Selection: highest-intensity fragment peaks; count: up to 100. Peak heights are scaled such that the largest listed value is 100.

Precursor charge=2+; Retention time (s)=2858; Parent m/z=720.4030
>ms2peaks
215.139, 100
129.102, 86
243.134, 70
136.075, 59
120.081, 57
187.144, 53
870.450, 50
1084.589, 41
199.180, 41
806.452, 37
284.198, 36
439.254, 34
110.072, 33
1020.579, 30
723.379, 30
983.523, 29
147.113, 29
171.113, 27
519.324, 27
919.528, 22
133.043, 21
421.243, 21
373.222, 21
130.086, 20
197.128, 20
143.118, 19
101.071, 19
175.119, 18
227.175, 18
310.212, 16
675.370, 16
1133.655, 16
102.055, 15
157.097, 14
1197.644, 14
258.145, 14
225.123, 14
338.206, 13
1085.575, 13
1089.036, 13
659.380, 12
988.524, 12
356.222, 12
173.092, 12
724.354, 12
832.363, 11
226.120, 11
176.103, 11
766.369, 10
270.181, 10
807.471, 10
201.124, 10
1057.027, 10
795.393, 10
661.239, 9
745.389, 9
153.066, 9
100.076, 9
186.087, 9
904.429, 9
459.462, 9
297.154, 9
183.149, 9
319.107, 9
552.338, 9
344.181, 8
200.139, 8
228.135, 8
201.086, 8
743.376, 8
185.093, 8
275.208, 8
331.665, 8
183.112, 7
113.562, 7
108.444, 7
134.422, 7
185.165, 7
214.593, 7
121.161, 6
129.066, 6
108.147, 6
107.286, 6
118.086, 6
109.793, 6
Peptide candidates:
#1 ELLTLFGM(ox)PFKK	confident
Monoisotopic mass: 1438.7894 Da; Precursor mass error: +1.4 ppm; Intensity explained: 43%; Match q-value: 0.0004; Source protein: Large ribosomal subunit protein uL5 (rplE, B0MGU9); Position in protein: 156-167; Measured neutral mass: 1438.791 Da; Order not fixed by the main ion series: E1-L2, G7-M8, P9-F10
Assignments: a1 (102.06), imm(F) (120.08), y1-H2O (129.10), y1-NH3 (130.09), y1 (147.11), a2 (215.14), b2-H2O (225.12), b2 (243.13), y2 (275.21), b3-H2O (338.21), b3 (356.22), internal PFK (373.22), b4-H2O (439.25), y4 (519.32), b5-H2O (552.34), y6 (723.38), y7-CH4SO (806.45), y7 (870.45), y8 (983.52), y9 (1084.59)

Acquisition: The study's record names Anaerostipes caccae and Pseudoramibacter alactolyticus. Recorded for this sample: material: cells; time: mid-exponential phase. Peptides were generated by digestion with trypsin. The measurements used Q Exactive as the mass spectrometer and HCD for fragmentation.